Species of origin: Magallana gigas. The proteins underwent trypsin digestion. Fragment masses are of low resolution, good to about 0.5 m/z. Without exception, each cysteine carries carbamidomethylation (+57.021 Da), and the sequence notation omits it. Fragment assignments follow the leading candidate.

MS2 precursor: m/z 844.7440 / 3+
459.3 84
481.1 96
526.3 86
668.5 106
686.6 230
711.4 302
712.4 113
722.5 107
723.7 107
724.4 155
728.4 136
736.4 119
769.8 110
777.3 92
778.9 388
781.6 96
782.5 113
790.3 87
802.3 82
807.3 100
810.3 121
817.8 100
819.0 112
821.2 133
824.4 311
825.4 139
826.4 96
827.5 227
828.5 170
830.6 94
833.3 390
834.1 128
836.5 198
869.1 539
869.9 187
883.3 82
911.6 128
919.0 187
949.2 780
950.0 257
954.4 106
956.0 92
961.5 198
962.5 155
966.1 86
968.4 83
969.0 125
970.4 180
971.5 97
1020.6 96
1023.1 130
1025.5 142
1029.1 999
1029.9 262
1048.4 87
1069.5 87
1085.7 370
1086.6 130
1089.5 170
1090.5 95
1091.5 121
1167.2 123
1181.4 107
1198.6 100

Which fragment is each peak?
526.3: y4; 711.4: y6; 824.4: y7; 961.5: y8; 1089.5: y10; 728.4: b6; 970.4: b8; 1069.5: b9; 1198.6: b10; 722.5: b12++; 911.6: b16++; 968.4: b17++; 1085.7: b19++; 712.4: y6 M+1; 825.4: y7 M+1; 962.5: y8 M+1; 971.5: b8 M+1; 1090.5: y10 M+1

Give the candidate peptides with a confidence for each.
SRNQLELEVENMGAHLNAYTSR
P(correct): 99%

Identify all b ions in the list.
b6, b8, b9, b10, b12, b16, b17 and b19.